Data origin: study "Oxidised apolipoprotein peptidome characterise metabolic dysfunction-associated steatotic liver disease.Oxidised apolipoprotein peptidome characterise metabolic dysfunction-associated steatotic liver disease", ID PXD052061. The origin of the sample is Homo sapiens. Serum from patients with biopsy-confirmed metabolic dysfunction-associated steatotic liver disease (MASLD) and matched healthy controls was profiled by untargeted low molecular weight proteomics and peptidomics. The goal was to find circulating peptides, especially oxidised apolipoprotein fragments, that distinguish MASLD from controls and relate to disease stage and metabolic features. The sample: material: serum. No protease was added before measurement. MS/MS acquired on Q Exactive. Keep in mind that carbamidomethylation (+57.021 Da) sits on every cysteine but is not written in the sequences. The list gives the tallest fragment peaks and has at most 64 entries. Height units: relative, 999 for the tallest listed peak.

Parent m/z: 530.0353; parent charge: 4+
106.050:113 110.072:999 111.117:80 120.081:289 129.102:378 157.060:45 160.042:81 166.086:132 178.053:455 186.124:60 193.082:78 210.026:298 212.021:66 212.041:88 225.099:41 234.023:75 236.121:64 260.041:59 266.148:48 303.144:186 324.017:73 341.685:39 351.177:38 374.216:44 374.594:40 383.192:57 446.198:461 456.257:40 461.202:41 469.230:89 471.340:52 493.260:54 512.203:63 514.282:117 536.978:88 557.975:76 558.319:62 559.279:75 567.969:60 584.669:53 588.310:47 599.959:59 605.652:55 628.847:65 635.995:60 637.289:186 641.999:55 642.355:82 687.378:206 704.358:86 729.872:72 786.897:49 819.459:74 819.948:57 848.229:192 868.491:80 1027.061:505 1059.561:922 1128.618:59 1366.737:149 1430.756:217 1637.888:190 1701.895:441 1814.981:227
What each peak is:
| m/z | ion |
|---|---|
| 166.086 | y1 +F |
| 303.144 | y2 +H |
| 642.355 | y11(2+) |
| 1430.756 | y12 +M(+15.99) |
| 557.975 | y14(3+) +LK |
| 446.198 | b4 |
| 559.279 | b5 +L |
| 687.378 | b6 +K |
| 1701.895 | b15 |
| 567.969 | b15(3+) |
| 1814.981 | b16 +L |
| 1366.737 | y12-64 |
| 157.060 | b2-18 |
| 1637.888 | b15-64 |
| 110.072 | immonium H |
| 120.081 | immonium F |
Peptide: SSRDLKM(+15.99)LETVRTPALHF
Estimated probability: 90%
Modified residues: oxidation on M7
Theoretical neutral mass: 2116.1099 Da
Intensity explained: 41%
Backbone bonds with an ion: 7 of 17
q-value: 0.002
Protein: Apolipoprotein B-100 (APOB, P04114)
Position in protein: 1306-1323